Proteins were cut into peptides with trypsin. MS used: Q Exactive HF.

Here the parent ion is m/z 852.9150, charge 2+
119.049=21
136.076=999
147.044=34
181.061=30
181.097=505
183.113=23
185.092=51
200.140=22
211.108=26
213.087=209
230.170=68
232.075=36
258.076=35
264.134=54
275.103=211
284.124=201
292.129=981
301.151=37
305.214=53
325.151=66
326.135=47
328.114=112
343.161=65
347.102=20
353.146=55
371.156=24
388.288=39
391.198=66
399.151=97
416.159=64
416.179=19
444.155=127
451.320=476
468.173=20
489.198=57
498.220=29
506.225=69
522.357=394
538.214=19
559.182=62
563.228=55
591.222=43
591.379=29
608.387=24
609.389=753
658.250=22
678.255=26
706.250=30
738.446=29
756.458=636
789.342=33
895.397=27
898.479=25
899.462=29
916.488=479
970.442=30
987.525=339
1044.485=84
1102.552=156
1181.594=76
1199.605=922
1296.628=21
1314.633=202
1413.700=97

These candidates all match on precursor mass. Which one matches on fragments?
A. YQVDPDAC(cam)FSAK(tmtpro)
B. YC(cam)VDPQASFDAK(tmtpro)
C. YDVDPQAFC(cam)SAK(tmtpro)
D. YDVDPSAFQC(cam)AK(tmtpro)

A, peptide YQVDPDAC(cam)FSAK(tmtpro). Compare the matched b and y ions: 14 for A, 2 for B, 6 for C and 3 for D.

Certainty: 0.99
Fragment matches: 136.076 imm Y; 185.092 internal DP-CO; 213.087 internal DP; 232.075 internal AC(cam); 264.134 a2; 275.103 b2-NH3; 284.124 internal PDA; 292.129 b2; 305.214 intact tag; 328.114 internal DPD; 343.161 internal QVD; 347.102 internal DAC(cam); 391.198 b3; 399.151 internal DPDA; 444.155 internal PDAC(cam); 451.320 y1; 489.198 b4-NH3; 506.225 b4; 522.357 y2; 591.222 internal PDAC(cam)F; 591.379 y3-H2O; 609.389 y3; 678.255 internal PDAC(cam)FS; 738.446 y4-H2O; 756.458 y4; 789.342 b7; 898.479 y5-H2O; 899.462 y5-NH3; 916.488 y5; 987.525 y6; 1102.552 y7; 1181.594 y8-H2O; 1199.605 y8; 1296.628 y9-H2O; 1314.633 y9; 1413.700 y10